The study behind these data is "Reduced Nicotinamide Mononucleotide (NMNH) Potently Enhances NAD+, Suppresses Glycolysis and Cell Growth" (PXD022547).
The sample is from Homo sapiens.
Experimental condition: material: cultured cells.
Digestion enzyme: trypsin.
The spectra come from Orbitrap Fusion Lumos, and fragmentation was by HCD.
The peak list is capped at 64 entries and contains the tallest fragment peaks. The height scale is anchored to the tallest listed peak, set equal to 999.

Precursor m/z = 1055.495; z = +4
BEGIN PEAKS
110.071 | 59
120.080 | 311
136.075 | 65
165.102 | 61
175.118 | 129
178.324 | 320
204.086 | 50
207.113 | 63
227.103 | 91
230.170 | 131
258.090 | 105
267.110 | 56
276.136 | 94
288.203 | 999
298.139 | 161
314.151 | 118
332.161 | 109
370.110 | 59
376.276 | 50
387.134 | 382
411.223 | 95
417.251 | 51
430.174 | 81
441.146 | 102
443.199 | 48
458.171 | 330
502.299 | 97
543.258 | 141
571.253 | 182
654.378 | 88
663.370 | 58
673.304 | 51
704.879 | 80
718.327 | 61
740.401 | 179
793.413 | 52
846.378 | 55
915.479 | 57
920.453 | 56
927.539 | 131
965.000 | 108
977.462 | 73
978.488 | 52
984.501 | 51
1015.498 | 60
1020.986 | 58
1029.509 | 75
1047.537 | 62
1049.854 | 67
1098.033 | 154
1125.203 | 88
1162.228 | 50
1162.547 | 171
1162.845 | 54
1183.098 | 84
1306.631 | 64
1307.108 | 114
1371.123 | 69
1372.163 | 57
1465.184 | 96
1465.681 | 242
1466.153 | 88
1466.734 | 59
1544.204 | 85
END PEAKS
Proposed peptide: C[Carbamidomethyl]PEALFQPSFLGMESC[Carbamidomethyl]GIHETTFNSIMK[TMT6plex]C[Carbamidomethyl]DVDIR 0.90
Mods: carbamidomethylation on C1, carbamidomethylation on C16, a TMT 6/10/11-plex tag on K28 and carbamidomethylation on C29
Share of listed intensity explained: 64%
Bond coverage: 15 of 33
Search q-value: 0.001
Order not shown by the fragments: C1-P2, P8-L11, G12-E14, S15-C16, G17-I18, T21-D30, V31-D32
Peak annotations:
110.071 → immonium H
120.080 → immonium F
175.118 → y1
227.103 → int(PE)
230.170 → cleaved tag
258.090 → b2
267.110 → int(HE)
276.136 → int(FQ)
288.203 → y2
298.139 → int(PEA)
314.151 → int(PSF-H2O)
332.161 → int(PSF)
387.134 → b3
411.223 → int(PEAL)
430.174 → a4
458.171 → b4
502.299 → y4
543.258 → a5
571.253 → b5
718.327 → b6
846.378 → b7
965.000 → y14^2+
1020.986 → y15-NH3^2+
1029.509 → y15^2+
1098.033 → y16^2+
1125.203 → y27^3+
1183.098 → y18^2+
1306.631 → y20^2+
1465.184 → y23^2+
1465.681 → y23^2+ M+1